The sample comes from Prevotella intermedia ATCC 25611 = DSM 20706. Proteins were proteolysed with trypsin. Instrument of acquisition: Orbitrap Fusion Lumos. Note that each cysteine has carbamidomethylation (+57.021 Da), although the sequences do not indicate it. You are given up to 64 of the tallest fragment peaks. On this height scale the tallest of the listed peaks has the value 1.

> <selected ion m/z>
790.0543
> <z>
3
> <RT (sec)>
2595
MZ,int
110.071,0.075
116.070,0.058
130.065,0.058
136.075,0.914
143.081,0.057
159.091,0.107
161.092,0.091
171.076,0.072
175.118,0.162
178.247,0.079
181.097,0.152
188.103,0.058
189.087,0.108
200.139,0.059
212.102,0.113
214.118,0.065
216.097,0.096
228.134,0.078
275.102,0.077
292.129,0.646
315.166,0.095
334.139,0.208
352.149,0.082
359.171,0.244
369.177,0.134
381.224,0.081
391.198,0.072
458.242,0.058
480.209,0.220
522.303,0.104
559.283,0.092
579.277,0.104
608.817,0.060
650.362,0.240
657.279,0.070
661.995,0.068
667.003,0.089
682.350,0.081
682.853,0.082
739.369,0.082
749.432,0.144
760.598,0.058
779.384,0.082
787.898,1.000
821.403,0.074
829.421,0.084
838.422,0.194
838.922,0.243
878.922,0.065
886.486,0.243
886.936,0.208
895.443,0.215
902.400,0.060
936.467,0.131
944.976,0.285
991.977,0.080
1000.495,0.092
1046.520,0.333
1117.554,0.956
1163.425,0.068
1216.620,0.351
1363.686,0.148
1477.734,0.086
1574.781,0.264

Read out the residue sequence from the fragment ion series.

The precursor has m/z 790.0543 and charge 3+, which gives a neutral mass of 2367.141 Da.

y series, C-terminal residue first, counted from water plus a proton (19.018):
y1 175.118: +156.100 = R
y? 522.303: +347.185 = residues left unassigned
y? 650.362: +128.059 = Q
y? 749.432: +99.070 = V
y? 886.486: +137.054 = H
y? 1046.520: +160.034 = C(+57.02)
y? 1117.554: +71.034 = A
y? 1216.620: +99.066 = V
y? 1363.686: +147.066 = F
y? 1477.734: +114.048 = N
y? 1574.781: +97.047 = P
Spacing between the final y ion and MH+: 793.37 = residues left unassigned

Series: b; read from: N-terminus; start: a proton (1.007):
b2 189.087: +188.080 = tentatively G + M, or S + T, order unknown
b3 352.149: +163.062 = Y
b4 480.209: +128.060 = Q
b5 579.277: +99.068 = V

From b 579.277, y 1574.781 and the neutral mass: 215.10 = tentatively N + T, or Q + S, order unknown

Partial sequence: <188.080>YQV<215.10>PNFVACHVQ<347.185>R.

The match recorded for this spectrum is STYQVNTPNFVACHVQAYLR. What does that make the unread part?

The gap of 188.080 is ST, calculated 188.080.
The gap of 215.10 is NT, calculated 215.091.
The gap of 347.185 is AYL, calculated 347.185.
Whole peptide: calculated 2367.143 Da, measured 2367.141.

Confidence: 99%
Fragment ions: y1 = 175.118 | y4 = 522.303 | y5 = 650.362 | y6 = 749.432 | y7 = 886.486 | y8 = 1046.520 | y9 = 1117.554 | y9^2 = 559.283 | y10 = 1216.620 | y10^2 = 608.817 | y11 = 1363.686 | y11^2 = 682.350 | y12 = 1477.734 | y12^2 = 739.369 | y13 = 1574.781 | y13^2 = 787.898 | y14^2 = 838.422 | y15^2 = 895.443 | y16^2 = 944.976 | b2 = 189.087 | b3 = 352.149 | b4 = 480.209 | b5 = 579.277 | y13-NH3^2 = 779.384 | y14-H2O^2 = 829.421 | y15-NH3^2 = 886.936 | y16-NH3^2 = 936.467 | y17-NH3^2 = 1000.495 | b2-H2O = 171.076 | b3-H2O = 334.139 | a2 = 161.092 | int NT-CO = 188.103 | int QV-CO = 200.139 | int PN = 212.102 | int VN = 214.118 | int NT = 216.097 | int QV = 228.134 | int YQ = 292.129 | int VNT = 315.166 | int PNF = 359.171 | int YQV = 391.198 | int PNFV = 458.242 | immonium H = 110.071 | immonium Y = 136.075 | y11^2 iso1 = 682.853 | y14^2 iso1 = 838.922